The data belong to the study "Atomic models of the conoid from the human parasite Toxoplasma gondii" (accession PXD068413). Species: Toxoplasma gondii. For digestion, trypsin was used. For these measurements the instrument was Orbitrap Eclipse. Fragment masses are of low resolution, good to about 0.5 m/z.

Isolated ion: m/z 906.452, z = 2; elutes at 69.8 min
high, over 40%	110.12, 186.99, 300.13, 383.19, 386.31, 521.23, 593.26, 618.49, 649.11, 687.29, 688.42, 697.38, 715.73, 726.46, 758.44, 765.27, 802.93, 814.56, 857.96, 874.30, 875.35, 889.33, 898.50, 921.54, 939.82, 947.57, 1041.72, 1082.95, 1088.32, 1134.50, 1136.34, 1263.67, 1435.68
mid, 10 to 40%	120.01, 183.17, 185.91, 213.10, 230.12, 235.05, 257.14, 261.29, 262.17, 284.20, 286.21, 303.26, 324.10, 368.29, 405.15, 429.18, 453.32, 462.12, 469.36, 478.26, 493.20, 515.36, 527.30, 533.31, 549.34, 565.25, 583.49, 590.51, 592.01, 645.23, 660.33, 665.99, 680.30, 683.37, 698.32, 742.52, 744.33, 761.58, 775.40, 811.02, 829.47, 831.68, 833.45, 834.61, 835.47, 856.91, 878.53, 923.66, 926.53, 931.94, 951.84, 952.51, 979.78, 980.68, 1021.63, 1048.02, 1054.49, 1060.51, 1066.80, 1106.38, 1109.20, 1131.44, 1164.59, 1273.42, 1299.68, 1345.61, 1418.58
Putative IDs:
- AASFTAENVSFPQSLSR (99%)
PTMs: none | Intensity explained: 18% | Protein match: Corepressor complex CRC230 (CRC230, S8EVD3) | Taxon: Toxoplasma gondii | Neutral mass: 1810.889 Da
Matched peaks: 120.01: immonium F; 230.12: b(3); 462.12: y(4); 478.26: b(5); 549.34: b(6); 590.51: y(5); 660.33: b(7)-H2O; 687.29: y(6); 688.42: y(6) iso1; 834.61: y(7); 921.54: y(8); 1134.50: y(10); 1263.67: y(11); 1418.58: y(13)-NH3; 1435.68: y(13)